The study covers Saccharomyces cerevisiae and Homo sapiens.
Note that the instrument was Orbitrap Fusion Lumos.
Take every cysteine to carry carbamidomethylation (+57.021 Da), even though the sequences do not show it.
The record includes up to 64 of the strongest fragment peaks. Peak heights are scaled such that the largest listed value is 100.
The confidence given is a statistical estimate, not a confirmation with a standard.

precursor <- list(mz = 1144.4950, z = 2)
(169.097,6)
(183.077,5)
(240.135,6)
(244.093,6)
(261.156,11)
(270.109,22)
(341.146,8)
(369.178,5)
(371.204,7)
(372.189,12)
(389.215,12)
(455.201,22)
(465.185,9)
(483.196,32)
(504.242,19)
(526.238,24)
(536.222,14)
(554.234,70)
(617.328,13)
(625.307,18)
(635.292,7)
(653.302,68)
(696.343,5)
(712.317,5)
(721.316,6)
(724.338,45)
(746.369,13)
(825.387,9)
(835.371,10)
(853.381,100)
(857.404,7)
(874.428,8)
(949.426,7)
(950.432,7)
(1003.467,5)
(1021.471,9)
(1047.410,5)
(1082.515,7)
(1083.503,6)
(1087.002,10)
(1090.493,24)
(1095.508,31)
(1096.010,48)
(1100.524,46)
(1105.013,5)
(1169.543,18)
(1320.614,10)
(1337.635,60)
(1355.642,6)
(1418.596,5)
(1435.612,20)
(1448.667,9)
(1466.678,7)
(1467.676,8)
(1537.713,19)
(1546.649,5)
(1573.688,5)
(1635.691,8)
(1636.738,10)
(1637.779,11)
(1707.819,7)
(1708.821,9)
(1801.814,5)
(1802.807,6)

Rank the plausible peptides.
SGGSGHAVAEPAS[Phospho]PEQELDQNK, very strong

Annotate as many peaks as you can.
169.097 PA internal, 244.093 DQ internal, 261.156 y2, 369.178 AEPA internal, 371.204 y3-H2O, 372.189 y3-NH3, 389.215 y3, 455.201 a6, 465.185 b6-H2O, 483.196 b6, 504.242 y4, 526.238 a7, 536.222 b7-H2O, 554.234 b7, 617.328 y5, 625.307 a8, 635.292 b8-H2O, 653.302 b8, 696.343 a9, 712.317 PEQELD internal, 724.338 b9, 746.369 y6, 825.387 a10, 835.371 b10-H2O, 853.381 b10, 857.404 y7-NH3, 874.428 y7, 950.432 b11, 1003.467 y8, 1021.471 b12, 1082.515 y9-H2O, 1083.503 y9-NH3, 1090.493 b13-H3PO4, 1095.508 p-H3PO4++, 1096.010 p-H3PO4++ iso1, 1100.524 y9, 1169.543 y10-H3PO4, 1337.635 y12-H3PO4, 1418.596 y12-NH3, 1435.612 y12, 1466.678 y13-H3PO4, 1467.676 y13-H3PO4 iso1, 1537.713 y14-H3PO4, 1546.649 y13-H2O, 1573.688 b17-H3PO4, 1635.691 y14, 1707.819 y16-H3PO4, 1708.821 y16-H3PO4 iso1, 1801.814 b19-H3PO4, 1802.807 b19-H3PO4 iso1

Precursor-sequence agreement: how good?
A theoretical m/z of 1144.4950 puts the error at 0.0 ppm.

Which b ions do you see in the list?
b6, b7, b8, b9, b10, b11 and b12.

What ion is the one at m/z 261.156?
m/z 261.156 is identified as y2, representing the last 2 residues (NK), charge 1+.